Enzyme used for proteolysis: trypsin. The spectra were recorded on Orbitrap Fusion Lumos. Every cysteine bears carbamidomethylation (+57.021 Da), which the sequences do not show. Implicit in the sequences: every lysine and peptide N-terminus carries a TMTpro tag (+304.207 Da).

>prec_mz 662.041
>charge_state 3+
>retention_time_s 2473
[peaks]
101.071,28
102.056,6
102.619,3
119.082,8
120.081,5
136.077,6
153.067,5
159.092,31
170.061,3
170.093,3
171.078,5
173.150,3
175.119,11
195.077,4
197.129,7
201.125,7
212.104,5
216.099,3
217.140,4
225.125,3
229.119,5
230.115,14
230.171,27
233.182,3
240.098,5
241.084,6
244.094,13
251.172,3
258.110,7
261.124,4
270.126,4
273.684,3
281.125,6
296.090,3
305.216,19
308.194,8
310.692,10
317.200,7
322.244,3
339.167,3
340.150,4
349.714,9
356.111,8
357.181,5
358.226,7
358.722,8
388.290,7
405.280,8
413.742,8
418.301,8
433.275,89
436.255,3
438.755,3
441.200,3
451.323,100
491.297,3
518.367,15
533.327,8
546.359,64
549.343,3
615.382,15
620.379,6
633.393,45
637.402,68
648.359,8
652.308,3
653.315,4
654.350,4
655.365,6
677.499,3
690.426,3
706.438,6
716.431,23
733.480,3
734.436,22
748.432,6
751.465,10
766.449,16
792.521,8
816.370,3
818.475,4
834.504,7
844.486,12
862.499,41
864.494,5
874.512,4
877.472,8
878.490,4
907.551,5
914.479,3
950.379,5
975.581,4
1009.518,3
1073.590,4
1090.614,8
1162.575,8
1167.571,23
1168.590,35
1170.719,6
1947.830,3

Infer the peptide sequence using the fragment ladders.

For precursor m/z 662.041 and charge 3+: neutral mass 1983.101 Da.

The y series is read from the C-terminus and starts from water plus a proton (19.018):
y1 451.323: +432.305 = K(+304.21)
y2 637.402: +186.079 = W
y3 766.449: +129.047 = E
Delta (MH+ - last y): 1217.66 = residues not identified by this step

The b-ion series, read from the N-terminus, with a start of 1.007 (one proton):
b1 433.275: +432.268 = Q with the terminal +304.21
b2 546.359: +113.084 = L/I
b3 633.393: +87.034 = S
b4 734.436: +101.043 = T
b5 862.499: +128.063 = Q
b6 975.581: +113.082 = L/I
b7 1090.614: +115.033 = D

Given the precursor mass, the b ion at 1090.614 and the y ion at 766.449 break bonds that are 128.05 apart: Q

The spectrum is assigned to QISTQLDQEWK, calculated mass 1983.092 Da. Telling L from I takes more than these masses.

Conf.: 99%
What each peak is: immonium Q = 101.071 | immonium E = 102.056 | immonium W = 159.092 | int(IS) = 201.125 | int(TQ-H2O) = 212.104 | int(DQ-CO) = 216.099 | int(LD) = 229.119 | int(TQ) = 230.115 | int(QE-H2O) = 240.098 | int(DQ) = 244.094 | int(QE) = 258.110 | cleaved tag = 305.216 | y2-NH3²⁺ = 310.692 | int(QLD) = 357.181 | a1 = 405.280 | b1 = 433.275 | y4-H2O²⁺ = 438.755 | y1 = 451.323 | a2 = 518.367 | b2 = 546.359 | b3-H2O = 615.382 | y2-NH3 = 620.379 | b3 = 633.393 | y2 = 637.402 | b4-H2O = 716.431 | b4 = 734.436 | y3-H2O = 748.432 | y3 = 766.449 | a5 = 834.504 | b5-H2O = 844.486 | b5 = 862.499 | y4-NH3 = 877.472 | b6 = 975.581 | b7-NH3 = 1073.590 | b7 = 1090.614